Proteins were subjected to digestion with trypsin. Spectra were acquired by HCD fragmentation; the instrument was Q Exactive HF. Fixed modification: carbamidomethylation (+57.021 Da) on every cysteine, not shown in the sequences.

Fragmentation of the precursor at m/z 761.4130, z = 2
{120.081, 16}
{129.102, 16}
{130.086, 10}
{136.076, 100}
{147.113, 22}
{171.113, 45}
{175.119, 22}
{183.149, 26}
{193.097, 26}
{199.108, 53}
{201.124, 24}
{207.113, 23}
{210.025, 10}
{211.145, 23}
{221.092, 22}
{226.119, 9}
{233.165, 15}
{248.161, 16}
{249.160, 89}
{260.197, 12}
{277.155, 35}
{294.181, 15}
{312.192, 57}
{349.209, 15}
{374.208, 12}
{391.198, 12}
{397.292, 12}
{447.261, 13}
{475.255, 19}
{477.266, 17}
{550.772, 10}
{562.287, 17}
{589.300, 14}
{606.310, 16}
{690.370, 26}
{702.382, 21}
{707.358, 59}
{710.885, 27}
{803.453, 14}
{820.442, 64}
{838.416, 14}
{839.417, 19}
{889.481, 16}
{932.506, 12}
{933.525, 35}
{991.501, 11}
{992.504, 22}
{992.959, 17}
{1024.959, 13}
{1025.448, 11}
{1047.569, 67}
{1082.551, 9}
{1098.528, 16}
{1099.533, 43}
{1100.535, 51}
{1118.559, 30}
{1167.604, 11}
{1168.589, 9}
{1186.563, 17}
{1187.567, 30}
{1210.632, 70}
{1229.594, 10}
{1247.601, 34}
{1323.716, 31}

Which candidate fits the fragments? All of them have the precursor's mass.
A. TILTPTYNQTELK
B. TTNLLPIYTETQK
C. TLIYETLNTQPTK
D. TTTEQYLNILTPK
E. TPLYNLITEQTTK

It is E, TPLYNLITEQTTK.

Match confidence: 0.99
What each peak is: y1-18 129.102, y1-17 130.086, immonium Y 136.076, y1 147.113, a2 171.113, PL-28 internal 183.149, b2 199.108, PL internal 211.145, y2 248.161, b3-18 294.181, b3 312.192, y3 349.209, PLY internal 374.208, LYN internal 391.198, a4 447.261, b4 475.255, y4 477.266, b5 589.300, y5 606.310, b6 702.382, y6 707.358, y12(2+) 710.885, y7 820.442, y8 933.525, y9 1047.569, y10 1210.632, y11 1323.716
Probably co-isolated: YLEGEEISIDDIK, charge 2, m/z 762.38; its peaks: y2 260.197, b2 277.155, y6 690.370, y7 803.453, y10 1118.559, y11 1247.601